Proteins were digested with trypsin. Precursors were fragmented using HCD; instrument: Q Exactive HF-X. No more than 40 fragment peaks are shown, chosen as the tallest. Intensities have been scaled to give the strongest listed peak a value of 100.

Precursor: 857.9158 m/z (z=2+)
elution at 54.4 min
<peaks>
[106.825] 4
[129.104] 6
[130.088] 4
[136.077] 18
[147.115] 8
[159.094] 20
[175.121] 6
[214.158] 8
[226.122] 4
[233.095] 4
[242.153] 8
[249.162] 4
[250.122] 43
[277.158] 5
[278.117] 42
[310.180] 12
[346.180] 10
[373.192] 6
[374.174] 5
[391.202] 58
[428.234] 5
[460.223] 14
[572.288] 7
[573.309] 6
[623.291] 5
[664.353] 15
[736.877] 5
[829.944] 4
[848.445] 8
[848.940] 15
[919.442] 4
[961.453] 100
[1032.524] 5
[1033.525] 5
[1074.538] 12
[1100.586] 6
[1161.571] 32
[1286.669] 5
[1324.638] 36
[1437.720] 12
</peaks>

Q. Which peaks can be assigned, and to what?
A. {"imm(Y)": 136.077, "y1": 175.121, "internal YL-CO": 249.162, "a2": 250.122, "internal YL": 277.158, "b2": 278.117, "b3-H2O": 373.192, "b3-NH3": 374.174, "b3": 391.202, "y4": 572.288, "b5-H2O": 623.291, "y7": 961.453, "y8": 1074.538, "y9": 1161.571, "y10": 1324.638, "y11": 1437.720}

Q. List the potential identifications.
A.
1) NYLYSIPYEYYAR (high)